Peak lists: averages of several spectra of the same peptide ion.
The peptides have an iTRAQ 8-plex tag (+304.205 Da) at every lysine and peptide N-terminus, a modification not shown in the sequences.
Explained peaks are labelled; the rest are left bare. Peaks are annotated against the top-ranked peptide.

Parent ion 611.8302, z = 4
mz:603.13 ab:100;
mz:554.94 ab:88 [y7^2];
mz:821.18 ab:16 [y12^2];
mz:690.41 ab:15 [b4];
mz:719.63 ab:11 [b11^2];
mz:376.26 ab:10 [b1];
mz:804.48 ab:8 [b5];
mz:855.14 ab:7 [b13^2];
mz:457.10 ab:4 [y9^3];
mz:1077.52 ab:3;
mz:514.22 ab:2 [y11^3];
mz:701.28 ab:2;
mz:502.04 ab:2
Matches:
* AEGQNTGNFLTDRPSTK [highly likely]
Elemental formula: C90[13C]14H170N30[15N]2O35; Theoretical neutral mass: 2443.2917 Da; Matched intensity: 60%; Bonds covered: 8 of 16; Residues whose order the peaks leave open: E2-Q4, G7-N8, F9-L10, D12-R13, P14-K17

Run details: The sample material stems from Arabidopsis thaliana. Fragmentation = CID. Low-resolution MS/MS; allow 0.5 m/z on fragment masses.